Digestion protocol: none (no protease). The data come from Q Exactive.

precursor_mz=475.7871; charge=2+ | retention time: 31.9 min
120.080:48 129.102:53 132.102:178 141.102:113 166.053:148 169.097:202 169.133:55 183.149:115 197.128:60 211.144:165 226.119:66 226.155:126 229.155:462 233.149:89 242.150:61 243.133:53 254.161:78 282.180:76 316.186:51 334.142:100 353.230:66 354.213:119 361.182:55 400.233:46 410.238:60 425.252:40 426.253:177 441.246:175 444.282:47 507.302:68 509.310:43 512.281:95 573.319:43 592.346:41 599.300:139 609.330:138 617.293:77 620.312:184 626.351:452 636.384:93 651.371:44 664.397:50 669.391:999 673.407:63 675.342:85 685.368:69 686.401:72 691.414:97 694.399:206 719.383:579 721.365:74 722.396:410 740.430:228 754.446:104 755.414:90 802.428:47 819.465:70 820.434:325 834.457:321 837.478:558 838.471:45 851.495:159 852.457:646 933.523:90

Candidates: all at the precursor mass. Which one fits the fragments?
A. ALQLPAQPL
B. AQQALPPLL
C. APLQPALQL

The answer is C. Matching b and y ions: 3 for A, 4 for B and 8 for C.

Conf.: confident, 99%
Explained peaks: y1+ at 132.102, a2+ at 141.102, b2+ at 169.097, y2-H2O+ at 242.150, y2-NH3+ at 243.133, b3+ at 282.180, b4+ at 410.238, y4+ at 444.282, y6+ at 669.391, b7-H2O+ at 673.407, b7+ at 691.414, b8+ at 819.465
Probable second peptide in the scan: VPRPGPDTL, 2+, precursor 476.27. Ions: b2+ at 197.128, y2+ at 233.149, b3+ at 353.230, b5+ at 507.302, y6+ at 599.300, b7+ at 719.383, b8+ at 820.434, y8+ at 852.457